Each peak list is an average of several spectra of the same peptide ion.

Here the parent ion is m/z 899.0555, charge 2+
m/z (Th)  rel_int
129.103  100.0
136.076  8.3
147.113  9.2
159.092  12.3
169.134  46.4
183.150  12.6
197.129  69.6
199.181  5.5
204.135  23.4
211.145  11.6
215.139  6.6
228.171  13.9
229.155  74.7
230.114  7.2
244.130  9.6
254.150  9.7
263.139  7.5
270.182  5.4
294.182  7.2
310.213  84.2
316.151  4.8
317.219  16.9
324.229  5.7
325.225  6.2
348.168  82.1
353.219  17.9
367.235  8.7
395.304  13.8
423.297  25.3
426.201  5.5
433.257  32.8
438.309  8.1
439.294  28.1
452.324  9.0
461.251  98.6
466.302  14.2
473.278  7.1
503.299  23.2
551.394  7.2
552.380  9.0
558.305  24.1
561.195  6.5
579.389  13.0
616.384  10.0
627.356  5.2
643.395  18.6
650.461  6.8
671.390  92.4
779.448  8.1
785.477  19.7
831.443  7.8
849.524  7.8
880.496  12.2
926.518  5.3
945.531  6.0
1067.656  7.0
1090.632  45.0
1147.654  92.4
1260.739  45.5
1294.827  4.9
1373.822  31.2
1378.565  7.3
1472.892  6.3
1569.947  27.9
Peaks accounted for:
mz,ion
129.103,y1-H2O
136.076,imm(Y)
147.113,y1
159.092,imm(W)
204.135,y2
211.145,b2-NH3
228.171,b2
310.213,int PVL
317.219,y3
325.225,b3
423.297,int PVLL
438.309,int KPVL
503.299,y4
616.384,y5
650.461,b6
779.448,y6
785.477,y14++
849.524,y15++
880.496,y7
1090.632,y9
1147.654,y10
1260.739,y11
1294.827,b12
1373.822,y12
1472.892,y13
1569.947,y14
Top candidate: VKPVLLGPITYLWLGK
Probability: 99%
Competing matches: none
Modifications: none
Calculated monoisotopic mass: 1796.0964 Da

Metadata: Species: Escherichia coli. Dissociation method: HCD.